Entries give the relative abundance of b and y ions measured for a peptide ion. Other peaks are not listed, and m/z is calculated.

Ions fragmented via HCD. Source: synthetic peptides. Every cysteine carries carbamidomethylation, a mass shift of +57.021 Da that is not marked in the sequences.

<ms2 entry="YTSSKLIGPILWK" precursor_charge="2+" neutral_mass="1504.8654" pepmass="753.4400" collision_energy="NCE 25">
<peaks>
<peak peak_mz="147.1128" rel="49" ann="y(1)"/>
<peak peak_mz="265.1183" rel="15" ann="b(2)"/>
<peak peak_mz="333.1921" rel="68" ann="y(2)"/>
<peak peak_mz="446.2762" rel="17" ann="y(3)"/>
<peak peak_mz="567.2773" rel="15" ann="b(5)"/>
<peak peak_mz="587.3475" rel="11" ann="b(11) 2+"/>
<peak peak_mz="621.3845" rel="83" ann="y(11) 2+"/>
<peak peak_mz="671.9083" rel="12" ann="y(12) 2+"/>
<peak peak_mz="680.3614" rel="55" ann="b(6)"/>
<peak peak_mz="713.4344" rel="100" ann="y(6)"/>
<peak peak_mz="793.4454" rel="67" ann="b(7)"/>
<peak peak_mz="826.5186" rel="55" ann="y(7)"/>
<peak peak_mz="850.4669" rel="12" ann="b(8)"/>
<peak peak_mz="939.6026" rel="66" ann="y(8)"/>
<peak peak_mz="1060.6038" rel="30" ann="b(10)"/>
<peak peak_mz="1173.6877" rel="52" ann="b(11)"/>
<peak peak_mz="1241.7616" rel="25" ann="y(11)"/>
<peak peak_mz="1359.7671" rel="12" ann="b(12)"/>
</peaks>
</ms2>

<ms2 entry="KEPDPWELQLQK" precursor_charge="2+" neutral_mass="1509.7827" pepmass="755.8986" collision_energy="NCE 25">
<peaks>
<peak peak_mz="147.1128" rel="14" ann="y(1)"/>
<peak peak_mz="258.1448" rel="33" ann="b(2)"/>
<peak peak_mz="275.1714" rel="13" ann="y(2)"/>
<peak peak_mz="355.1976" rel="2" ann="b(3)"/>
<peak peak_mz="388.2554" rel="12" ann="y(3)"/>
<peak peak_mz="441.7032" rel="1" ann="b(7) 2+"/>
<peak peak_mz="470.2245" rel="91" ann="b(4)"/>
<peak peak_mz="472.7636" rel="1" ann="y(7) 2+"/>
<peak peak_mz="498.2453" rel="1" ann="b(8) 2+"/>
<peak peak_mz="516.3140" rel="10" ann="y(4)"/>
<peak peak_mz="521.2900" rel="39" ann="y(8) 2+"/>
<peak peak_mz="562.2745" rel="4" ann="b(9) 2+"/>
<peak peak_mz="567.2773" rel="1" ann="b(5)"/>
<peak peak_mz="578.8035" rel="5" ann="y(9) 2+"/>
<peak peak_mz="618.8166" rel="6" ann="b(10) 2+"/>
<peak peak_mz="627.3299" rel="97" ann="y(10) 2+"/>
<peak peak_mz="629.3981" rel="16" ann="y(5)"/>
<peak peak_mz="682.8459" rel="7" ann="b(11) 2+"/>
<peak peak_mz="691.8512" rel="17" ann="y(11) 2+"/>
<peak peak_mz="753.3566" rel="4" ann="b(6)"/>
<peak peak_mz="758.4407" rel="10" ann="y(6)"/>
<peak peak_mz="882.3992" rel="6" ann="b(7)"/>
<peak peak_mz="944.5200" rel="4" ann="y(7)"/>
<peak peak_mz="995.4833" rel="5" ann="b(8)"/>
<peak peak_mz="1041.5728" rel="96" ann="y(8)"/>
<peak peak_mz="1123.5419" rel="9" ann="b(9)"/>
<peak peak_mz="1156.5997" rel="5" ann="y(9)"/>
<peak peak_mz="1236.6259" rel="12" ann="b(10)"/>
<peak peak_mz="1253.6525" rel="100" ann="y(10)"/>
<peak peak_mz="1364.6844" rel="10" ann="b(11)"/>
<peak peak_mz="1382.6951" rel="11" ann="y(11)"/>
</peaks>
</ms2>

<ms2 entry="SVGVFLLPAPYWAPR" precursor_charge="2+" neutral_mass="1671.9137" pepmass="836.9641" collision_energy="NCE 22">
<peaks>
<peak peak_mz="175.1190" rel="1" ann="y(1)"/>
<peak peak_mz="187.1077" rel="1" ann="b(2)"/>
<peak peak_mz="244.1292" rel="2" ann="b(3)"/>
<peak peak_mz="272.1717" rel="2" ann="y(2)"/>
<peak peak_mz="343.1976" rel="7" ann="b(4)"/>
<peak peak_mz="479.2507" rel="1" ann="y(8) 2+"/>
<peak peak_mz="490.2660" rel="3" ann="b(5)"/>
<peak peak_mz="529.2881" rel="1" ann="y(4)"/>
<peak peak_mz="535.7927" rel="1" ann="y(9) 2+"/>
<peak peak_mz="603.3501" rel="8" ann="b(6)"/>
<peak peak_mz="665.8690" rel="2" ann="y(11) 2+"/>
<peak peak_mz="715.4032" rel="1" ann="y(12) 2+"/>
<peak peak_mz="716.4341" rel="17" ann="b(7)"/>
<peak peak_mz="743.9139" rel="1" ann="y(13) 2+"/>
<peak peak_mz="789.4042" rel="5" ann="y(6)"/>
<peak peak_mz="813.4869" rel="1" ann="b(8)"/>
<peak peak_mz="860.4413" rel="2" ann="y(7)"/>
<peak peak_mz="884.5240" rel="2" ann="b(9)"/>
<peak peak_mz="957.4941" rel="100" ann="y(8)"/>
<peak peak_mz="1070.5781" rel="17" ann="y(9)"/>
<peak peak_mz="1144.6401" rel="1" ann="b(11)"/>
<peak peak_mz="1183.6622" rel="7" ann="y(10)"/>
<peak peak_mz="1330.7194" rel="8" ann="b(12)"/>
<peak peak_mz="1330.7307" rel="8" ann="y(11)"/>
<peak peak_mz="1401.7566" rel="1" ann="b(13)"/>
<peak peak_mz="1486.8206" rel="1" ann="y(13)"/>
</peaks>
</ms2>

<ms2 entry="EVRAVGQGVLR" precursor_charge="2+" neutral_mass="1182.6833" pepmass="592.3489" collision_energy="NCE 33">
<peaks>
<peak peak_mz="175.1190" rel="26" ann="y(1)"/>
<peak peak_mz="229.1183" rel="2" ann="b(2)"/>
<peak peak_mz="288.2030" rel="2" ann="y(2)"/>
<peak peak_mz="385.2194" rel="8" ann="b(3)"/>
<peak peak_mz="399.2169" rel="2" ann="b(8) 2+"/>
<peak peak_mz="444.2929" rel="2" ann="y(4)"/>
<peak peak_mz="448.7511" rel="2" ann="b(9) 2+"/>
<peak peak_mz="478.2934" rel="4" ann="y(9) 2+"/>
<peak peak_mz="527.8276" rel="100" ann="y(10) 2+"/>
<peak peak_mz="612.3464" rel="2" ann="b(6)"/>
<peak peak_mz="629.3729" rel="25" ann="y(6)"/>
<peak peak_mz="728.4413" rel="10" ann="y(7)"/>
<peak peak_mz="797.4265" rel="13" ann="b(8)"/>
<peak peak_mz="799.4785" rel="20" ann="y(8)"/>
<peak peak_mz="896.4948" rel="15" ann="b(9)"/>
<peak peak_mz="1009.5789" rel="11" ann="b(10)"/>
</peaks>
</ms2>

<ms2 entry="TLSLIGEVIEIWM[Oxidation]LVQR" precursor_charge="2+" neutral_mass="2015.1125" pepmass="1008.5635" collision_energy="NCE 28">
<peaks>
<peak peak_mz="175.1190" rel="23" ann="y(1)"/>
<peak peak_mz="215.1390" rel="29" ann="b(2)"/>
<peak peak_mz="302.1711" rel="36" ann="b(3)"/>
<peak peak_mz="303.1775" rel="44" ann="y(2)"/>
<peak peak_mz="402.2459" rel="31" ann="y(3)"/>
<peak peak_mz="415.2551" rel="44" ann="b(4)"/>
<peak peak_mz="515.3300" rel="24" ann="y(4)"/>
<peak peak_mz="528.3392" rel="31" ann="b(5)"/>
<peak peak_mz="585.3607" rel="5" ann="b(6)"/>
<peak peak_mz="662.3654" rel="33" ann="y(5)"/>
<peak peak_mz="714.4033" rel="17" ann="b(7)"/>
<peak peak_mz="801.4396" rel="6" ann="y(13) 2+"/>
<peak peak_mz="813.4716" rel="27" ann="b(8)"/>
<peak peak_mz="848.4447" rel="89" ann="y(6)"/>
<peak peak_mz="926.5557" rel="5" ann="b(9)"/>
<peak peak_mz="961.5288" rel="48" ann="y(7)"/>
<peak peak_mz="1055.5983" rel="14" ann="b(10)"/>
<peak peak_mz="1090.5714" rel="86" ann="y(8)"/>
<peak peak_mz="1168.6824" rel="5" ann="b(11)"/>
<peak peak_mz="1203.6554" rel="99" ann="y(9)"/>
<peak peak_mz="1302.7239" rel="43" ann="y(10)"/>
<peak peak_mz="1431.7665" rel="18" ann="y(11)"/>
<peak peak_mz="1488.7880" rel="100" ann="y(12)"/>
<peak peak_mz="1601.8719" rel="15" ann="y(13)"/>
</peaks>
</ms2>

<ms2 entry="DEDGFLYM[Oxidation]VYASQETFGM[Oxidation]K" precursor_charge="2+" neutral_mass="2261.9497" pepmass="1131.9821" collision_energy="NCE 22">
<peaks>
<peak peak_mz="351.1697" rel="24" ann="y(3)"/>
<peak peak_mz="498.2381" rel="18" ann="y(4)"/>
<peak peak_mz="564.1936" rel="29" ann="b(5)"/>
<peak peak_mz="599.2858" rel="18" ann="y(5)"/>
<peak peak_mz="677.2777" rel="41" ann="b(6)"/>
<peak peak_mz="728.3284" rel="15" ann="y(6)"/>
<peak peak_mz="793.8469" rel="8" ann="y(13) 2+"/>
<peak peak_mz="840.3410" rel="29" ann="b(7)"/>
<peak peak_mz="850.3889" rel="13" ann="y(14) 2+"/>
<peak peak_mz="856.3869" rel="16" ann="y(7)"/>
<peak peak_mz="923.9232" rel="6" ann="y(15) 2+"/>
<peak peak_mz="943.4189" rel="62" ann="y(8)"/>
<peak peak_mz="952.4339" rel="12" ann="y(16) 2+"/>
<peak peak_mz="987.3764" rel="26" ann="b(8)"/>
<peak peak_mz="1009.9473" rel="10" ann="y(17) 2+"/>
<peak peak_mz="1014.4561" rel="64" ann="y(9)"/>
<peak peak_mz="1074.4686" rel="8" ann="y(18) 2+"/>
<peak peak_mz="1086.4448" rel="45" ann="b(9)"/>
<peak peak_mz="1177.5194" rel="100" ann="y(10)"/>
<peak peak_mz="1249.5082" rel="21" ann="b(10)"/>
<peak peak_mz="1276.5878" rel="50" ann="y(11)"/>
<peak peak_mz="1320.5453" rel="20" ann="b(11)"/>
<peak peak_mz="1423.6232" rel="63" ann="y(12)"/>
<peak peak_mz="1586.6865" rel="85" ann="y(13)"/>
<peak peak_mz="1699.7706" rel="38" ann="y(14)"/>
</peaks>
</ms2>

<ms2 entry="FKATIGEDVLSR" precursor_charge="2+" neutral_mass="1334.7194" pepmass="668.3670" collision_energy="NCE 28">
<peaks>
<peak peak_mz="175.1190" rel="5" ann="y(1)"/>
<peak peak_mz="262.1510" rel="5" ann="y(2)"/>
<peak peak_mz="276.1707" rel="72" ann="b(2)"/>
<peak peak_mz="347.2078" rel="30" ann="b(3)"/>
<peak peak_mz="375.2350" rel="5" ann="y(3)"/>
<peak peak_mz="444.7429" rel="1" ann="y(8) 2+"/>
<peak peak_mz="448.2554" rel="11" ann="b(4)"/>
<peak peak_mz="474.3035" rel="15" ann="y(4)"/>
<peak peak_mz="495.2667" rel="1" ann="y(9) 2+"/>
<peak peak_mz="530.7853" rel="1" ann="y(10) 2+"/>
<peak peak_mz="561.3395" rel="18" ann="b(5)"/>
<peak peak_mz="589.3304" rel="9" ann="y(5)"/>
<peak peak_mz="594.8328" rel="40" ann="y(11) 2+"/>
<peak peak_mz="618.3610" rel="2" ann="b(6)"/>
<peak peak_mz="718.3730" rel="8" ann="y(6)"/>
<peak peak_mz="747.4036" rel="2" ann="b(7)"/>
<peak peak_mz="775.3945" rel="75" ann="y(7)"/>
<peak peak_mz="862.4305" rel="2" ann="b(8)"/>
<peak peak_mz="888.4785" rel="29" ann="y(8)"/>
<peak peak_mz="961.4989" rel="1" ann="b(9)"/>
<peak peak_mz="989.5262" rel="45" ann="y(9)"/>
<peak peak_mz="1060.5634" rel="100" ann="y(10)"/>
<peak peak_mz="1074.5830" rel="1" ann="b(10)"/>
<peak peak_mz="1161.6150" rel="1" ann="b(11)"/>
<peak peak_mz="1188.6583" rel="1" ann="y(11)"/>
</peaks>
</ms2>

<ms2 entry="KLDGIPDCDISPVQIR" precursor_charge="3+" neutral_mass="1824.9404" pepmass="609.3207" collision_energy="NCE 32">
<peaks>
<peak peak_mz="175.1190" rel="7" ann="y(1)"/>
<peak peak_mz="242.1863" rel="2" ann="b(2)"/>
<peak peak_mz="258.1686" rel="1" ann="y(4) 2+"/>
<peak peak_mz="288.2030" rel="3" ann="y(2)"/>
<peak peak_mz="306.6950" rel="30" ann="y(5) 2+"/>
<peak peak_mz="312.6894" rel="1" ann="b(6) 2+"/>
<peak peak_mz="350.2110" rel="11" ann="y(6) 2+"/>
<peak peak_mz="357.2133" rel="5" ann="b(3)"/>
<peak peak_mz="414.2347" rel="2" ann="b(4)"/>
<peak peak_mz="416.2616" rel="12" ann="y(3)"/>
<peak peak_mz="450.2182" rel="1" ann="b(8) 2+"/>
<peak peak_mz="507.7317" rel="2" ann="b(9) 2+"/>
<peak peak_mz="515.3300" rel="13" ann="y(4)"/>
<peak peak_mz="527.3188" rel="63" ann="b(5)"/>
<peak peak_mz="544.2819" rel="1" ann="y(9) 2+"/>
<peak peak_mz="564.2737" rel="1" ann="b(10) 2+"/>
<peak peak_mz="607.7897" rel="3" ann="b(11) 2+"/>
<peak peak_mz="612.3828" rel="94" ann="y(5)"/>
<peak peak_mz="624.3715" rel="2" ann="b(6)"/>
<peak peak_mz="650.3217" rel="6" ann="y(11) 2+"/>
<peak peak_mz="699.4148" rel="100" ann="y(6)"/>
<peak peak_mz="739.3985" rel="9" ann="b(7)"/>
<peak peak_mz="812.4988" rel="15" ann="y(7)"/>
<peak peak_mz="899.4291" rel="4" ann="b(8)"/>
<peak peak_mz="927.5258" rel="9" ann="y(8)"/>
<peak peak_mz="1014.4561" rel="48" ann="b(9)"/>
<peak peak_mz="1087.5564" rel="2" ann="y(9)"/>
<peak peak_mz="1127.5402" rel="5" ann="b(10)"/>
<peak peak_mz="1202.5834" rel="2" ann="y(10)"/>
<peak peak_mz="1214.5721" rel="3" ann="b(11)"/>
</peaks>
</ms2>

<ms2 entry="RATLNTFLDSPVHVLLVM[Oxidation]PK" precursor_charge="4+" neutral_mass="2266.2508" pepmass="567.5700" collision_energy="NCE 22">
<peaks>
<peak peak_mz="147.1128" rel="1" ann="y(1)"/>
<peak peak_mz="244.1656" rel="2" ann="y(2)"/>
<peak peak_mz="278.6637" rel="2" ann="b(5) 2+"/>
<peak peak_mz="329.1876" rel="20" ann="b(6) 2+"/>
<peak peak_mz="329.1932" rel="20" ann="b(3)"/>
<peak peak_mz="391.2010" rel="3" ann="y(3)"/>
<peak peak_mz="402.7218" rel="10" ann="b(7) 2+"/>
<peak peak_mz="442.2773" rel="6" ann="b(4)"/>
<peak peak_mz="459.2638" rel="7" ann="b(8) 2+"/>
<peak peak_mz="476.7860" rel="2" ann="y(8) 2+"/>
<peak peak_mz="488.6145" rel="10" ann="y(13) 3+"/>
<peak peak_mz="490.2694" rel="3" ann="y(4)"/>
<peak peak_mz="537.6373" rel="8" ann="y(14) 3+"/>
<peak peak_mz="556.3202" rel="18" ann="b(5)"/>
<peak peak_mz="571.3199" rel="3" ann="y(15) 3+"/>
<peak peak_mz="574.8466" rel="10" ann="y(10) 2+"/>
<peak peak_mz="603.3535" rel="3" ann="y(5)"/>
<peak peak_mz="618.3627" rel="22" ann="y(11) 2+"/>
<peak peak_mz="657.3679" rel="44" ann="b(6)"/>
<peak peak_mz="675.8762" rel="80" ann="y(12) 2+"/>
<peak peak_mz="732.4182" rel="100" ann="y(13) 2+"/>
<peak peak_mz="776.4175" rel="1" ann="b(14) 2+"/>
<peak peak_mz="804.4363" rel="22" ann="b(7)"/>
<peak peak_mz="805.9524" rel="17" ann="y(14) 2+"/>
<peak peak_mz="856.4762" rel="2" ann="y(15) 2+"/>
</peaks>
</ms2>

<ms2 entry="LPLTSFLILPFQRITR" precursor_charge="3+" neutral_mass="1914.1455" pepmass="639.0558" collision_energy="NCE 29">
<peaks>
<peak peak_mz="175.1190" rel="3" ann="y(1)"/>
<peak peak_mz="211.1441" rel="30" ann="b(2)"/>
<peak peak_mz="324.2282" rel="6" ann="b(3)"/>
<peak peak_mz="389.2507" rel="1" ann="y(3)"/>
<peak peak_mz="425.2758" rel="3" ann="b(4)"/>
<peak peak_mz="459.2694" rel="5" ann="y(7) 2+"/>
<peak peak_mz="512.3079" rel="2" ann="b(5)"/>
<peak peak_mz="515.8115" rel="7" ann="y(8) 2+"/>
<peak peak_mz="572.3535" rel="14" ann="y(9) 2+"/>
<peak peak_mz="628.8955" rel="22" ann="y(10) 2+"/>
<peak peak_mz="659.3763" rel="3" ann="b(6)"/>
<peak peak_mz="702.4297" rel="22" ann="y(11) 2+"/>
<peak peak_mz="745.9457" rel="49" ann="y(12) 2+"/>
<peak peak_mz="772.4603" rel="1" ann="b(7)"/>
<peak peak_mz="796.4696" rel="100" ann="y(13) 2+"/>
<peak peak_mz="853.0116" rel="63" ann="y(14) 2+"/>
<peak peak_mz="901.5380" rel="28" ann="y(15) 2+"/>
<peak peak_mz="917.5316" rel="3" ann="y(7)"/>
</peaks>
</ms2>

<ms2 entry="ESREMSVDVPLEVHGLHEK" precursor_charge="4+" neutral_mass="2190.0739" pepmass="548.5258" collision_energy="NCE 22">
<peaks>
<peak peak_mz="147.1128" rel="1" ann="y(1)"/>
<peak peak_mz="207.1108" rel="1" ann="y(3) 2+"/>
<peak peak_mz="360.6527" rel="1" ann="b(6) 2+"/>
<peak peak_mz="386.8804" rel="18" ann="y(10) 3+"/>
<peak peak_mz="410.1869" rel="2" ann="b(7) 2+"/>
<peak peak_mz="419.9032" rel="2" ann="y(11) 3+"/>
<peak peak_mz="458.2455" rel="1" ann="y(12) 3+"/>
<peak peak_mz="467.7004" rel="8" ann="b(8) 2+"/>
<peak peak_mz="474.7485" rel="1" ann="y(8) 2+"/>
<peak peak_mz="491.2683" rel="3" ann="y(13) 3+"/>
<peak peak_mz="502.2256" rel="1" ann="b(4)"/>
<peak peak_mz="517.2346" rel="3" ann="b(9) 2+"/>
<peak peak_mz="531.2905" rel="2" ann="y(9) 2+"/>
<peak peak_mz="563.9592" rel="1" ann="y(15) 3+"/>
<peak peak_mz="579.8170" rel="100" ann="y(10) 2+"/>
<peak peak_mz="583.3198" rel="2" ann="y(5)"/>
<peak peak_mz="629.3511" rel="12" ann="y(11) 2+"/>
<peak peak_mz="633.2661" rel="2" ann="b(5)"/>
<peak peak_mz="639.3159" rel="1" ann="b(17) 3+"/>
<peak peak_mz="659.0070" rel="2" ann="y(17) 3+"/>
<peak peak_mz="682.3301" rel="1" ann="b(18) 3+"/>
<peak peak_mz="686.8646" rel="43" ann="y(12) 2+"/>
<peak peak_mz="688.0177" rel="2" ann="y(18) 3+"/>
<peak peak_mz="720.2981" rel="7" ann="b(6)"/>
<peak peak_mz="736.3988" rel="4" ann="y(13) 2+"/>
<peak peak_mz="779.9149" rel="3" ann="y(14) 2+"/>
<peak peak_mz="934.3935" rel="9" ann="b(8)"/>
<peak peak_mz="948.4897" rel="1" ann="y(8)"/>
<peak peak_mz="1033.4619" rel="3" ann="b(9)"/>
</peaks>
</ms2>

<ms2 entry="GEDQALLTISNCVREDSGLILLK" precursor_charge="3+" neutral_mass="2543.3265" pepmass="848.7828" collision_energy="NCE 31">
<peaks>
<peak peak_mz="147.1128" rel="39" ann="y(1)"/>
<peak peak_mz="187.0713" rel="29" ann="b(2)"/>
<peak peak_mz="187.1441" rel="20" ann="y(3) 2+"/>
<peak peak_mz="260.1969" rel="30" ann="y(2)"/>
<peak peak_mz="302.0983" rel="19" ann="b(3)"/>
<peak peak_mz="373.2809" rel="35" ann="y(3)"/>
<peak peak_mz="430.1569" rel="10" ann="b(4)"/>
<peak peak_mz="486.3650" rel="4" ann="y(4)"/>
<peak peak_mz="501.1940" rel="24" ann="b(5)"/>
<peak peak_mz="614.2780" rel="12" ann="b(6)"/>
<peak peak_mz="727.3621" rel="6" ann="b(7)"/>
<peak peak_mz="743.5026" rel="6" ann="y(7)"/>
<peak peak_mz="802.4272" rel="34" ann="y(14) 2+"/>
<peak peak_mz="828.4098" rel="5" ann="b(8)"/>
<peak peak_mz="858.9693" rel="25" ann="y(15) 2+"/>
<peak peak_mz="909.4931" rel="96" ann="y(16) 2+"/>
<peak peak_mz="941.4938" rel="6" ann="b(9)"/>
<peak peak_mz="966.0352" rel="100" ann="y(17) 2+"/>
<peak peak_mz="1022.5772" rel="58" ann="y(18) 2+"/>
<peak peak_mz="1058.0957" rel="30" ann="y(19) 2+"/>
<peak peak_mz="1122.1250" rel="6" ann="y(20) 2+"/>
<peak peak_mz="1179.6385" rel="6" ann="y(21) 2+"/>
</peaks>
</ms2>

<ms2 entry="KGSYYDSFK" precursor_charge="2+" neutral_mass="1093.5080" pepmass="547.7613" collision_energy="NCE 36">
<peaks>
<peak peak_mz="147.1128" rel="73" ann="y(1)"/>
<peak peak_mz="186.1237" rel="14" ann="b(2)"/>
<peak peak_mz="273.1557" rel="6" ann="b(3)"/>
<peak peak_mz="294.1812" rel="38" ann="y(2)"/>
<peak peak_mz="300.1448" rel="1" ann="b(5) 2+"/>
<peak peak_mz="381.2133" rel="73" ann="y(3)"/>
<peak peak_mz="401.1743" rel="3" ann="b(7) 2+"/>
<peak peak_mz="436.2191" rel="9" ann="b(4)"/>
<peak peak_mz="496.2402" rel="36" ann="y(4)"/>
<peak peak_mz="599.2824" rel="13" ann="b(5)"/>
<peak peak_mz="659.3035" rel="34" ann="y(5)"/>
<peak peak_mz="714.3093" rel="24" ann="b(6)"/>
<peak peak_mz="801.3414" rel="15" ann="b(7)"/>
<peak peak_mz="822.3668" rel="16" ann="y(6)"/>
<peak peak_mz="909.3989" rel="29" ann="y(7)"/>
<peak peak_mz="948.4098" rel="18" ann="b(8)"/>
<peak peak_mz="966.4203" rel="100" ann="y(8)"/>
</peaks>
</ms2>

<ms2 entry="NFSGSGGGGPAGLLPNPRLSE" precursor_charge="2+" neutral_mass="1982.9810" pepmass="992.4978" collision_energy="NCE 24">
<peaks>
<peak peak_mz="235.0925" rel="1" ann="y(2)"/>
<peak peak_mz="262.1186" rel="9" ann="b(2)"/>
<peak peak_mz="348.1765" rel="1" ann="y(3)"/>
<peak peak_mz="349.1506" rel="3" ann="b(3)"/>
<peak peak_mz="406.1721" rel="1" ann="b(4)"/>
<peak peak_mz="493.2041" rel="3" ann="b(5)"/>
<peak peak_mz="504.2776" rel="1" ann="y(4)"/>
<peak peak_mz="550.2256" rel="1" ann="b(6)"/>
<peak peak_mz="601.3304" rel="27" ann="y(5)"/>
<peak peak_mz="607.2471" rel="2" ann="b(7)"/>
<peak peak_mz="632.3564" rel="1" ann="y(12) 2+"/>
<peak peak_mz="660.8671" rel="1" ann="y(13) 2+"/>
<peak peak_mz="664.2686" rel="2" ann="b(8)"/>
<peak peak_mz="689.3779" rel="1" ann="y(14) 2+"/>
<peak peak_mz="715.3734" rel="4" ann="y(6)"/>
<peak peak_mz="717.8886" rel="1" ann="y(15) 2+"/>
<peak peak_mz="721.2900" rel="4" ann="b(9)"/>
<peak peak_mz="746.3994" rel="1" ann="y(16) 2+"/>
<peak peak_mz="789.9153" rel="1" ann="y(17) 2+"/>
<peak peak_mz="812.4261" rel="100" ann="y(7)"/>
<peak peak_mz="818.3428" rel="1" ann="b(10)"/>
<peak peak_mz="818.4261" rel="5" ann="y(18) 2+"/>
<peak peak_mz="818.9131" rel="7" ann="b(18) 2+"/>
<peak peak_mz="861.9421" rel="12" ann="y(19) 2+"/>
<peak peak_mz="875.4552" rel="4" ann="b(19) 2+"/>
<peak peak_mz="889.3799" rel="5" ann="b(11)"/>
<peak peak_mz="918.9712" rel="3" ann="b(20) 2+"/>
<peak peak_mz="925.5101" rel="32" ann="y(8)"/>
<peak peak_mz="935.4763" rel="2" ann="y(20) 2+"/>
<peak peak_mz="946.4013" rel="2" ann="b(12)"/>
<peak peak_mz="1038.5942" rel="4" ann="y(9)"/>
<peak peak_mz="1059.4854" rel="11" ann="b(13)"/>
<peak peak_mz="1095.6157" rel="12" ann="y(10)"/>
<peak peak_mz="1166.6528" rel="1" ann="y(11)"/>
<peak peak_mz="1172.5695" rel="23" ann="b(14)"/>
<peak peak_mz="1263.7056" rel="9" ann="y(12)"/>
<peak peak_mz="1269.6222" rel="1" ann="b(15)"/>
<peak peak_mz="1320.7271" rel="5" ann="y(13)"/>
<peak peak_mz="1377.7485" rel="4" ann="y(14)"/>
<peak peak_mz="1383.6652" rel="5" ann="b(16)"/>
<peak peak_mz="1434.7699" rel="4" ann="y(15)"/>
<peak peak_mz="1480.7179" rel="1" ann="b(17)"/>
<peak peak_mz="1491.7914" rel="5" ann="y(16)"/>
<peak peak_mz="1578.8235" rel="2" ann="y(17)"/>
<peak peak_mz="1635.8448" rel="3" ann="y(18)"/>
<peak peak_mz="1636.8190" rel="3" ann="b(18)"/>
<peak peak_mz="1722.8770" rel="3" ann="y(19)"/>
</peaks>
</ms2>